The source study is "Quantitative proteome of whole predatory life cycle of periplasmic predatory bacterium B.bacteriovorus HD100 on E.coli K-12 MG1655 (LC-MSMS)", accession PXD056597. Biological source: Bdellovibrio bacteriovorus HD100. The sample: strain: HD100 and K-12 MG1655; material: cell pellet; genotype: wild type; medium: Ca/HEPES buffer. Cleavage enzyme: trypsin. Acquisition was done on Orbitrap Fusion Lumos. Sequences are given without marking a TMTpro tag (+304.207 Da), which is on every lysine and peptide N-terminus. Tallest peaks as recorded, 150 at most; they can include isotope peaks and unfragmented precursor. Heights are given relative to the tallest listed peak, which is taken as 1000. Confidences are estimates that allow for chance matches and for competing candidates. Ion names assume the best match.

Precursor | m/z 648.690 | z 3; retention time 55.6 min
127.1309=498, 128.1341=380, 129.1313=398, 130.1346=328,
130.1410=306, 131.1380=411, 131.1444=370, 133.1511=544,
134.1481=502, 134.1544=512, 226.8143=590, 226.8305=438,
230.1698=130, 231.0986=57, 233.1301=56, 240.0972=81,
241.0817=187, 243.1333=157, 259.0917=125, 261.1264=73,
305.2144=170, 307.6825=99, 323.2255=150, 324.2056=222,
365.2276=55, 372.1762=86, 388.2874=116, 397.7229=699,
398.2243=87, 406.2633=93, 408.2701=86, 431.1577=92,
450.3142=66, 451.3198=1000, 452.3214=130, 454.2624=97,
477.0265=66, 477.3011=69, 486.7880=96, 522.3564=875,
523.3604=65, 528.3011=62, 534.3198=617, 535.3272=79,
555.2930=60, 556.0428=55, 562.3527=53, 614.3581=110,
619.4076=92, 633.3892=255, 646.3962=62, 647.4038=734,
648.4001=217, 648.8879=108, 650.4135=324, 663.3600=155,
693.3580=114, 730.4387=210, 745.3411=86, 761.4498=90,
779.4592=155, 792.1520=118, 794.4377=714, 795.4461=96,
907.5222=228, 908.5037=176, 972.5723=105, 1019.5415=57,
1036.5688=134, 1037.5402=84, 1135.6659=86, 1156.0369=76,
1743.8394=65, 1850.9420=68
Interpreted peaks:
  451.3198 y1
  522.3564 y2
  794.4377 b4
  534.3198 b2
  133.1511 reporter
  134.1544 reporter
  134.1481 reporter
  127.1309 reporter
  131.1380 reporter
  129.1313 reporter
  128.1341 reporter
  131.1444 reporter
  130.1346 reporter
  650.4135 y3
  130.1410 reporter
  633.3892 y3-17
  907.5222 b5
  730.4387 b4-64
  241.0817 int. EE-18
  908.5037 y5
  305.2144 cleaved tag
  243.1333 int. LE
  779.4592 y4
  1036.5688 b6
  452.3214 y1 M+1
  259.0917 int. EE
  972.5723 b6-64
  795.4461 b4 M+1
  406.2633 b1
  619.4076 a3
  761.4498 y4-18
  372.1762 int. LEE
  1037.5402 y6
  535.3272 b2 M+1
  261.1264 int. LM(ox)
  523.3604 y2 M+1
  231.0986 int. EE-28
  1019.5415 b6-17
  233.1301 int. LM(ox)-28
Peptide: TQLM(ox)LEEEQAK (99%)
Molecular formula: C71[13C]14H144N16[15N]4O28S | Bonds covered: 9 of 10 | Protein: Putative serine/threonine protein phosphatase (Bd2641, Q6MJX5) | Residues: 174-184 | Measured neutral mass: 1943.048 Da | Order not shown by the fragments: L3-M4